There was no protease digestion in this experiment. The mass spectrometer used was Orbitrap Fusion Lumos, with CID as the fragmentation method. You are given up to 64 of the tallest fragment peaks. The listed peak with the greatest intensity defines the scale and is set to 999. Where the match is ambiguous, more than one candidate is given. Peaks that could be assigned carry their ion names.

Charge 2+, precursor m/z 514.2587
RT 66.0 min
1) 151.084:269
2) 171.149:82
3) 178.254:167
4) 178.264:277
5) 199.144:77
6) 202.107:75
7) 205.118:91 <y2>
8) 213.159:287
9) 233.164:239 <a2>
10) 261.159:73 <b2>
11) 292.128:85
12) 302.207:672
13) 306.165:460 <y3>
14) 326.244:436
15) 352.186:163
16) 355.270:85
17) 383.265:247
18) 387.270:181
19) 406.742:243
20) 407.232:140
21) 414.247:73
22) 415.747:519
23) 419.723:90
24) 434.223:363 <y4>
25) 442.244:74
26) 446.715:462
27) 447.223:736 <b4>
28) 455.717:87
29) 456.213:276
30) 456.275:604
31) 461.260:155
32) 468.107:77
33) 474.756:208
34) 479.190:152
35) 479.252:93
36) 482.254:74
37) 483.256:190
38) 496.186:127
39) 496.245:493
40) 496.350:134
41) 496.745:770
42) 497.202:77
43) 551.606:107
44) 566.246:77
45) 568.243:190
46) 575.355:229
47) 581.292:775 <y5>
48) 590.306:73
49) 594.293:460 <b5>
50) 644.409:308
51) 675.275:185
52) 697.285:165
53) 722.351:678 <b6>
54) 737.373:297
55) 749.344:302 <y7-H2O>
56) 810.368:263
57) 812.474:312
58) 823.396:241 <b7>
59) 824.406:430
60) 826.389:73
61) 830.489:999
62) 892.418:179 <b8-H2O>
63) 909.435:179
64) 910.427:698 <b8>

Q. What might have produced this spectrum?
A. FIGEFQTSV (near certain)